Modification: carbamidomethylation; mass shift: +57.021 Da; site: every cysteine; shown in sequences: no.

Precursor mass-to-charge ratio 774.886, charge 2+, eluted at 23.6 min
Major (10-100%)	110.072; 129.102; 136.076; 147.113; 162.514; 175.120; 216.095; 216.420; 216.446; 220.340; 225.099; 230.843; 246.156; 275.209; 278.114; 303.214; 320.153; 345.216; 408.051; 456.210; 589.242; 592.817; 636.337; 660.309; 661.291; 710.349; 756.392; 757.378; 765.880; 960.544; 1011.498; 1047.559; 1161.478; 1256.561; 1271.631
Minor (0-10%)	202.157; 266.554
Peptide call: YNSHSLENESIKK
Probability: 99%
Modified residues: none; Intensity explained: 46%; Cleavages seen: 7 of 12; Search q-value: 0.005; Order not shown by the fragments: Y1-N2, L6-S10
Fragment assignments:
147.113 y1
275.209 y2
960.544 y8
1047.559 y9
592.817 y10^2
636.337 y11^2
278.114 b2
589.242 b5
1161.478 b10
129.102 y1-18
1256.561 b11-18
765.880 parent-18^2
110.072 immonium H
136.076 immonium Y

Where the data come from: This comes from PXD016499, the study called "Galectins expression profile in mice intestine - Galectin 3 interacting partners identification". The sample was prepared from Mus musculus. Conditions of this sample: strain: C57BL/6; material: jejunum enterocytes. Protein cleavage by trypsin. Spectra were acquired by HCD fragmentation.